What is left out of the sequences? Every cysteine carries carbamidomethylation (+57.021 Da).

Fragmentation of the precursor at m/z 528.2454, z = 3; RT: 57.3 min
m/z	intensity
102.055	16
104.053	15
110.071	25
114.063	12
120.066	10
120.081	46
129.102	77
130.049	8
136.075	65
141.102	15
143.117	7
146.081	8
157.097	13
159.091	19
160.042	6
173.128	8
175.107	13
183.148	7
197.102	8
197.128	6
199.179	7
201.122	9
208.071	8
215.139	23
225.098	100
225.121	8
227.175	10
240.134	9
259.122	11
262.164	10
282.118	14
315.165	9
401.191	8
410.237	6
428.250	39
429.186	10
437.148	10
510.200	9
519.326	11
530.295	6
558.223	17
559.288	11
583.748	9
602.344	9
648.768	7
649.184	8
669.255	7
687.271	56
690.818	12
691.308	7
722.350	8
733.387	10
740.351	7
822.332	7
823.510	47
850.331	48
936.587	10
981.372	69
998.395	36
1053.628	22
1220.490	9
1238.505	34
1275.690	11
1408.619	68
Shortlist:
- SHGFEEYMKELGVG (99%)
Modified residues: none
Precursor mass error: +0.6 ppm
Bond coverage: 9 of 13
Source protein: Fatty acid-binding protein 5 (Fabp5, Q05816)
Location: 16-29
Annotation: 102.055 -> imm E; 104.053 -> imm M; 110.071 -> imm H; 120.081 -> imm F; 136.075 -> imm Y; 157.097 -> y2-H2O; 175.107 -> y2; 197.102 -> a2; 225.098 -> b2; 282.118 -> b3; 401.191 -> a4; 428.250 -> internal KELG; 429.186 -> b4; 558.223 -> b5; 602.344 -> y6; 669.255 -> b6-H2O; 687.271 -> b6; 733.387 -> y7; 822.332 -> a7; 850.331 -> b7; 981.372 -> b8; 1220.490 -> b10-H2O; 1238.505 -> b10; 1408.619 -> b12

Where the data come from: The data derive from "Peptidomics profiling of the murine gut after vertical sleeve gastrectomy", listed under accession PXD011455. The sample comes from Mus musculus. Sample details: extract: 80% acetonitrile supernatant, HLB solid phase extraction, reduced and alkylated peptides. Measurement was carried out with no protease digestion. MS instrument: Q Exactive.